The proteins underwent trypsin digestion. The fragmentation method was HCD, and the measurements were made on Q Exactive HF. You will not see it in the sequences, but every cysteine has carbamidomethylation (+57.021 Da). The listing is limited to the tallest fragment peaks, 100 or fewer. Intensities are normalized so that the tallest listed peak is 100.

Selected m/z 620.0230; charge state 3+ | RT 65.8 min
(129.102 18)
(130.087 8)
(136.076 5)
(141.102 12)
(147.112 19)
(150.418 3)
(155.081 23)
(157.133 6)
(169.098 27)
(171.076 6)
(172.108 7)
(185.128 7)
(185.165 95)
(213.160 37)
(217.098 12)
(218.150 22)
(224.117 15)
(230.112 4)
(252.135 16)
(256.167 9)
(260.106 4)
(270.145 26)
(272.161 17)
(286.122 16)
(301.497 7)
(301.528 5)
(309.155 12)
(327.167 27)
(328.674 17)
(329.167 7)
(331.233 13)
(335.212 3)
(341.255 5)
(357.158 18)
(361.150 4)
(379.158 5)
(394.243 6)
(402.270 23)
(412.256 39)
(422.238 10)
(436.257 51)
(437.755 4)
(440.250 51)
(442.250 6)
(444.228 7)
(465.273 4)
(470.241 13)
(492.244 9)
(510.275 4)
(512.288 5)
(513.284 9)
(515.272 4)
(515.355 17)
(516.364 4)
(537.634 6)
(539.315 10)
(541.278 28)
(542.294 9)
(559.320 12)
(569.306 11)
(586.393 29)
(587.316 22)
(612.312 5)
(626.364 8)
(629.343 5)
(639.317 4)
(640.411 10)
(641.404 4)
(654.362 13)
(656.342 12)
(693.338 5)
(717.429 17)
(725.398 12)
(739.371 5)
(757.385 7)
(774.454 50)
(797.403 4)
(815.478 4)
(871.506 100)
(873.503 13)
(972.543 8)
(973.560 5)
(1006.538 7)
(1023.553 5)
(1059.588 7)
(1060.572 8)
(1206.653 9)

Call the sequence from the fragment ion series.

The neutral mass is 1857.047 Da for the 3+ precursor at m/z 620.0230.

y series, read from the C-terminus, starting from water plus a proton (19.018):
y1 147.112: +128.094 = K
y2 218.150: +71.038 = A
y3 331.233: +113.083 = L/I
y4 402.270: +71.037 = A
y5 515.355: +113.085 = L/I
y6 586.393: +71.038 = A
y7 717.429: +131.036 = M
y8 774.454: +57.025 = G
y9 871.506: +97.052 = P
y10 972.543: +101.037 = T
y11 1059.588: +87.045 = S
y12 1206.653: +147.065 = F
Difference between MH+ and the last y ion: 651.40 = a stretch that the mass alone does not identify

The b series goes from the N-terminus, and its starting value is a proton (1.007):
b2 213.160: +212.153 = a gap consistent with L/I + V
b? 539.315: +326.155 = a stretch that the mass alone does not identify

Between the cleavages of b 539.315 and y 1206.653, by the precursor mass: 113.09 = L/I

Partial sequence: [212.153 Da][326.155 Da]LFSTPGMALALAK. I and L are not distinguished.

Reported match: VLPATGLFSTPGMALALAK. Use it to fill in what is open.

212.153 = VL (calculated 212.152)
326.155 = PATG (calculated 326.159)
The peptide's calculated mass is 1857.043 Da.

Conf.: 0.99
Annotated peaks:
| m/z | ion |
|---|---|
| 147.112 | y(1) |
| 218.150 | y(2) |
| 331.233 | y(3) |
| 402.270 | y(4) |
| 515.355 | y(5) |
| 586.393 | y(6) |
| 717.429 | y(7) |
| 774.454 | y(8) |
| 871.506 | y(9) |
| 436.257 | y(9)^2 |
| 972.543 | y(10) |
| 1059.588 | y(11) |
| 1206.653 | y(12) |
| 213.160 | b(2) |
| 539.315 | b(6) |
| 129.102 | y(1)-H2O |
| 130.087 | y(1)-NH3 |
| 185.165 | a(2) |
| 141.102 | int. PA-CO |
| 155.081 | int. PG |
| 157.133 | int. AL-CO |
| 169.098 | int. PA |
| 185.128 | int. AL |
| 230.112 | int. ATG |
| 252.135 | int. PAT-H2O |
| 256.167 | int. ALA |
| 260.106 | int. GMA |
| 270.145 | int. PAT |
| 272.161 | int. TGL |
| 286.122 | int. PGM |
| 327.167 | int. PATG |
| 357.158 | int. PGMA |
| 440.250 | int. PATGL |
| 470.241 | int. PGMAL |
| 541.278 | int. PGMALA |
| 587.316 | int. PATGLF |